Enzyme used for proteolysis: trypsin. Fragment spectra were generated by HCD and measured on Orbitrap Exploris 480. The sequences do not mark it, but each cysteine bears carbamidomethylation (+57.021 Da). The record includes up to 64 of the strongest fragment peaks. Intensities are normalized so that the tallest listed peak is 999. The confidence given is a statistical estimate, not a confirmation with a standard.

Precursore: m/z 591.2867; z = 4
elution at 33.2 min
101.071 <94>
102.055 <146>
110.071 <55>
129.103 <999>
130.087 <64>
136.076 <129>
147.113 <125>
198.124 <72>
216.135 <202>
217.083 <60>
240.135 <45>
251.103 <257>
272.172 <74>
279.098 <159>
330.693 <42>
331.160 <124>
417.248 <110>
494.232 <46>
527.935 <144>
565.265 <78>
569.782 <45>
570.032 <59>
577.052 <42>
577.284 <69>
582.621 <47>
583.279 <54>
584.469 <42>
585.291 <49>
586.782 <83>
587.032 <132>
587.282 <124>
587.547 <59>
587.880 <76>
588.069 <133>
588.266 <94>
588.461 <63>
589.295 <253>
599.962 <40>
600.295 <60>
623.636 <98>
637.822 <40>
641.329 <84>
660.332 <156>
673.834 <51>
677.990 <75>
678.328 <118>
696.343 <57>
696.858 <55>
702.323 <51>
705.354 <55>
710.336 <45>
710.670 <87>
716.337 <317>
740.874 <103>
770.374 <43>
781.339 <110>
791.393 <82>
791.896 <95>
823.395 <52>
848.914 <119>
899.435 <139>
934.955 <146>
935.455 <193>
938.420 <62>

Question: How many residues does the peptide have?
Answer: Peptide length = 22 residues.

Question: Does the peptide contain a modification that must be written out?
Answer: None.

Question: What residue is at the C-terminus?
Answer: Residue: lysine (K).

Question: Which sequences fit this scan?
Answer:
  SKDYATDTAQKSKDYAGDAAQK | 0.99

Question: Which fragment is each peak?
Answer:
- immonium Q, 101.071
- y1-H2O, 129.103
- y1-NH3, 130.087
- immonium Y, 136.076
- y1, 147.113
- b2-H2O, 198.124
- b2, 216.135
- internal-TD, 217.083
- internal-DY-CO, 251.103
- internal-DY, 279.098
- b3, 331.160
- y4, 417.248
- b4, 494.232
- y15^3, 527.935
- b5, 565.265
- y11^2, 577.284
- parent-H2O^4, 586.782
- parent-NH3^4, 587.032
- parent-NH3^4+i, 587.282
- y6, 589.295
- y17^3, 599.962
- y17^3+i, 600.295
- y18^3, 623.636
- y12^2, 641.329
- y7, 660.332
- y19^3, 677.990
- y19^3+i, 678.328
- y13-H2O^2, 696.343
- y13^2, 705.354
- y20^3, 716.337
- y14^2, 740.874
- b14^2, 770.374
- b7, 781.339
- y15^2, 791.393
- y15^2+i, 791.896
- y8, 823.395
- y16^2, 848.914
- y17^2, 899.435
- y18^2, 934.955
- y18^2+i, 935.455
- y9, 938.420

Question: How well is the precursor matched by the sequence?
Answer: The error is +3.9 ppm relative to the theoretical m/z of 591.2844.

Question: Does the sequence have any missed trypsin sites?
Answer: No cut occurred after K2, K11 and K13, so the count is 3.

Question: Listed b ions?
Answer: b2, b3, b4, b5, b7 and b14.